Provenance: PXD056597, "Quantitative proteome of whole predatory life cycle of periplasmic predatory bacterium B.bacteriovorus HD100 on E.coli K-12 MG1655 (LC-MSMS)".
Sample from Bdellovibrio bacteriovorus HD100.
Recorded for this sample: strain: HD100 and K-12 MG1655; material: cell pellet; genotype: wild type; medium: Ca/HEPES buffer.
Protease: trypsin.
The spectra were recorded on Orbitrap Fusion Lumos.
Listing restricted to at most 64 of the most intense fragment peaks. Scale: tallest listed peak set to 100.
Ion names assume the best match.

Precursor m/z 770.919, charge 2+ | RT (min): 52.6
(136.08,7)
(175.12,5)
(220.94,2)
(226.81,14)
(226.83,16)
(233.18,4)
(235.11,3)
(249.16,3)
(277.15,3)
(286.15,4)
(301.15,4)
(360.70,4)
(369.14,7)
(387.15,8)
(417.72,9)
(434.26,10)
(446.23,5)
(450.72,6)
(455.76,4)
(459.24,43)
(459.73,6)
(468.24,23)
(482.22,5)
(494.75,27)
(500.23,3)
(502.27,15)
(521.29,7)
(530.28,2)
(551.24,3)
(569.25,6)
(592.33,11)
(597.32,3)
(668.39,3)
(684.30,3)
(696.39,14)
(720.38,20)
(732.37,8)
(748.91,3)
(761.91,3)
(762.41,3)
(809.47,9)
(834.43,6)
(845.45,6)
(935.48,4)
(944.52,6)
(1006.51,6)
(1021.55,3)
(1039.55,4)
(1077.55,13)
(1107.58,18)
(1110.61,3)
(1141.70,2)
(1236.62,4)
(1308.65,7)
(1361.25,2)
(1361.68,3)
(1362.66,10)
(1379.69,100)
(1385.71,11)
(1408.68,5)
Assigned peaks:
y9	1107.58
y4	502.27
b3	696.39
b1	434.26
b4	809.47
y6	732.37
imm Y	136.08
y8	944.52
y7	845.45
y1	175.12
b6	1039.55
y2-NH3	286.15
b2	597.32
b7	1110.61
precursor-NH3++	762.41
precursor-H2O++	761.91
b6-H2O	1021.55
a3	668.39
Peptide candidates: {"[TMTpro]-EYVLTEAQQR": "very high"}
Modified residues: a TMTpro tag on the N-terminus | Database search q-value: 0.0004 | Protein match: EcxA zinc-binding domain-containing protein (Bd1841, Q6MM07) | Position in protein: 704-713 | Organism: Bdellovibrio bacteriovorus | Neutral mass: 1539.823 Da | Residues the ladder does not order: T5-E6